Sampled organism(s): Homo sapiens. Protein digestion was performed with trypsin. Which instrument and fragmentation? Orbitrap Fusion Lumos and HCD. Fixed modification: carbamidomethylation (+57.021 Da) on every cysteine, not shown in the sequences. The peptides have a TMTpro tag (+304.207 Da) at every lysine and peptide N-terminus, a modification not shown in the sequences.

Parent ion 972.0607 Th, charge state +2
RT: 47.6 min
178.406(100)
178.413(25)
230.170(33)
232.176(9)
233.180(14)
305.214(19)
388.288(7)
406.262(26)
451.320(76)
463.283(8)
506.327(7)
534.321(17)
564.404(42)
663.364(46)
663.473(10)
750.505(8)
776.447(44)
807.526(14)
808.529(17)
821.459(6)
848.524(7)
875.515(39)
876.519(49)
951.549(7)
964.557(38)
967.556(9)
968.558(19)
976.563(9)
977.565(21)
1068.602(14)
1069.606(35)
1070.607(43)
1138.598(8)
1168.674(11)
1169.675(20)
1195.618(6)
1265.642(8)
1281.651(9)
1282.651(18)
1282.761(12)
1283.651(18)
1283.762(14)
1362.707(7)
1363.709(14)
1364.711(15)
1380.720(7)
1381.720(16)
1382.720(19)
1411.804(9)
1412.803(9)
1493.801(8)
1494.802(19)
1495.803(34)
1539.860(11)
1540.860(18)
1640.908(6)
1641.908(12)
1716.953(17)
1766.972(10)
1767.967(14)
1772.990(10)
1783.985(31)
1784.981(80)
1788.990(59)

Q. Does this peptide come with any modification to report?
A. Nope.

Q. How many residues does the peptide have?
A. Its length is 13 residues.

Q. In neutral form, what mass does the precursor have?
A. The m/z less the proton mass (1.00728), all multiplied by 2, is 1942.107 Da.

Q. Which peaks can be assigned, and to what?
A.
m/z 451.320: y1
m/z 663.364: b4
m/z 776.447: b5
m/z 564.404: y2
m/z 875.515: b6
m/z 406.262: b1
m/z 305.214: whole tag
m/z 534.321: b3
m/z 807.526: y5
m/z 1068.602: y7
m/z 663.473: y3
m/z 976.563: b7
m/z 967.556: y6
m/z 750.505: y4
m/z 463.283: b2
m/z 506.327: a3

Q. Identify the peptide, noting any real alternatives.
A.
  TGAELVTCGSVLK - 99%